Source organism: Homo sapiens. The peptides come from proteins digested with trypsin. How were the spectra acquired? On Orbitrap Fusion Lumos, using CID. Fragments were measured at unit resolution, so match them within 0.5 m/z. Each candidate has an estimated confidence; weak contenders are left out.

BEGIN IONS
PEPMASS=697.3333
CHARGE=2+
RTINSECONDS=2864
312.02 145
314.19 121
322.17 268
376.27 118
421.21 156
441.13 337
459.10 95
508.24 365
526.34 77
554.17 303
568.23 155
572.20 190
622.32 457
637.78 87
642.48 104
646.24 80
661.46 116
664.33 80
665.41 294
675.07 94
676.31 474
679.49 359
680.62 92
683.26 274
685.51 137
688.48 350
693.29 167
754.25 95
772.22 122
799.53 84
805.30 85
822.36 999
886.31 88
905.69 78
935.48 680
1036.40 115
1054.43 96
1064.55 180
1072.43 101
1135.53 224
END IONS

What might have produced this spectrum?
* EEAELEANSVFR	99%

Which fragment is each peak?
  822.36 y7
  935.48 y8
  676.31 y6-NH3
  622.32 y5
  508.24 y4
  688.48 parent-H2O^2+
  441.13 b4-H2O
  554.17 b5-H2O
  683.26 b6-H2O
  322.17 y2
  1135.53 y10
  572.20 b5
  1064.55 y9
  693.29 y6
  421.21 y3
  568.23 y10^2+
  312.02 b3-H2O
  772.22 b7
  1072.43 b10
  1054.43 b10-H2O
  754.25 b7-H2O
  459.10 b4
  886.31 b8
  805.30 y7-NH3

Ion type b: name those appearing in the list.
b4, b5, b7, b8 and b10.

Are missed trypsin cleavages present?
Count: 0.